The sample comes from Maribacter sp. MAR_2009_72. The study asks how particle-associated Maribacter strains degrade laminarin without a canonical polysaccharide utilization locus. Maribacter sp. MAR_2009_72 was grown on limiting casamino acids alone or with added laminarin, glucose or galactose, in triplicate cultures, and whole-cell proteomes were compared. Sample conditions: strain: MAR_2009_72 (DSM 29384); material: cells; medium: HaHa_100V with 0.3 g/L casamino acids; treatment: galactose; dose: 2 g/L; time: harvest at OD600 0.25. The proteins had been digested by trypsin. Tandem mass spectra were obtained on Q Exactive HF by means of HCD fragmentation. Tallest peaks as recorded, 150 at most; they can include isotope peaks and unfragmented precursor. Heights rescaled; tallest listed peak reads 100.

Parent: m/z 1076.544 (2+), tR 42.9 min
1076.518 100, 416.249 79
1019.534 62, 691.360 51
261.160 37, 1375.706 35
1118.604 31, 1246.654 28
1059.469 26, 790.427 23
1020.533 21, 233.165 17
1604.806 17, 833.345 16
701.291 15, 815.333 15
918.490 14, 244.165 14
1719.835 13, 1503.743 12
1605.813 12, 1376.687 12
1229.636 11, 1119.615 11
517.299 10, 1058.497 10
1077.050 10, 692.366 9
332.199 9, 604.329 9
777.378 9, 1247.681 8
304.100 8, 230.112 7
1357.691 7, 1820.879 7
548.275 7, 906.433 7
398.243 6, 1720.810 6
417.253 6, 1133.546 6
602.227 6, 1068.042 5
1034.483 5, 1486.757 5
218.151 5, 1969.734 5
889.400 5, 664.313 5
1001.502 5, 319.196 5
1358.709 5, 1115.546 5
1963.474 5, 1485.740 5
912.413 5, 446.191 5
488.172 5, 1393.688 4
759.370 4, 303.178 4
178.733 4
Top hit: IFATDTQEQVTQVSSTPTAK
Estimated probability: 99%
Elemental formula: C92H150N24O35; Matched intensity: 68%; Bonds covered: 17 of 19; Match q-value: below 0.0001; Precursor neutral mass: 2151.073 Da
Fragment annotation:
ion	m/z
y2	218.151
internal-TQ	230.112
a2	233.165
b2	261.160
y3	319.196
b3	332.199
y4-H2O	398.243
y4	416.249
y4 isotope	417.253
internal-TDTQ	446.191
y5	517.299
b5	548.275
y6	604.329
y7	691.360
y7 isotope	692.366
b7-H2O	759.370
b7	777.378
y8	790.427
b8-NH3	889.400
b8	906.433
y9	918.490
y10	1019.534
y10 isotope	1020.533
b9	1034.483
p-NH3++	1068.042
b10-H2O	1115.546
y11	1118.604
y11 isotope	1119.615
b10	1133.546
y12-NH3	1229.636
y12	1246.654
y13-H2O	1357.691
y13	1375.706
y14-H2O	1485.740
y14-NH3	1486.757
y14	1503.743
y15	1604.806
y15 isotope	1605.813
y16	1719.835
y17	1820.879